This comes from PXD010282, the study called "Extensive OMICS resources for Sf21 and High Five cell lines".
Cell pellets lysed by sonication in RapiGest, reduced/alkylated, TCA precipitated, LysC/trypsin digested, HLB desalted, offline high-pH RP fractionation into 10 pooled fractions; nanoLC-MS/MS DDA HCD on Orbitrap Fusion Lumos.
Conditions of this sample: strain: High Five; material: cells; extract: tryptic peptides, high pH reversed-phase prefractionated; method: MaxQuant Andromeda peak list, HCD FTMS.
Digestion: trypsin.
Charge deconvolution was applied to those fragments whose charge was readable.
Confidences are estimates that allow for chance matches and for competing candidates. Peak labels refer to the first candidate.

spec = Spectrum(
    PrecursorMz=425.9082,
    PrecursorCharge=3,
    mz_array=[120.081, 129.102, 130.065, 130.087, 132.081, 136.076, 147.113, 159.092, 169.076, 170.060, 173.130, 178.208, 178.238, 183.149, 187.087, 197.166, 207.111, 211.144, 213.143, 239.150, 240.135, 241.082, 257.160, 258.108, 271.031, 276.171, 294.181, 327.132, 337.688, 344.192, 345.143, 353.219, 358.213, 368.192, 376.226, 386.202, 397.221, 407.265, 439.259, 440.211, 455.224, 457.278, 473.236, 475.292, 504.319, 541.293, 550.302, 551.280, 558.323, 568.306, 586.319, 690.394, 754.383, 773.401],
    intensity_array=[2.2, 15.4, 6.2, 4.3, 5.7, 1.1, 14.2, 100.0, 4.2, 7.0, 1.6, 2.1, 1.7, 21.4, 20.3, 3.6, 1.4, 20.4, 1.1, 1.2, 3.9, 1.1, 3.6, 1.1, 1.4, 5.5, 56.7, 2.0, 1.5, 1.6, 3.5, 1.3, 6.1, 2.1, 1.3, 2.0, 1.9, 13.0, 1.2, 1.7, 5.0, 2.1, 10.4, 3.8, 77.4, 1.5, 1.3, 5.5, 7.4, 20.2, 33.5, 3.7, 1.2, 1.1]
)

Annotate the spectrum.
147.113 (y1+ +K); 294.181 (y2+ +F); 407.265 (y3+ +I); 504.319 (y4+ +P); 690.394 (y5+ +W); 257.160 (b2+ +KQ); 386.202 (b3+ +E); 473.236 (b4+ +S); 586.319 (b5+ +L); 129.102 (y1-H2O+); 130.087 (y1-NH3+); 276.171 (y2-H2O+); 239.150 (b2-H2O+); 240.135 (b2-NH3+); 368.192 (b3-H2O+); 455.224 (b4-H2O+); 568.306 (b5-H2O+); 754.383 (b6-H2O+); 358.213 (a3+); 558.323 (a5+); 183.149 (internal PI-CO); 211.144 (internal PI); 258.108 (internal QE); 327.132 (internal QES-H2O); 345.143 (internal QES); 397.221 (internal LWP); 120.081 (imm F); 159.092 (imm W)

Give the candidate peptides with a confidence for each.
KQESLWPIFK [confident, 99%]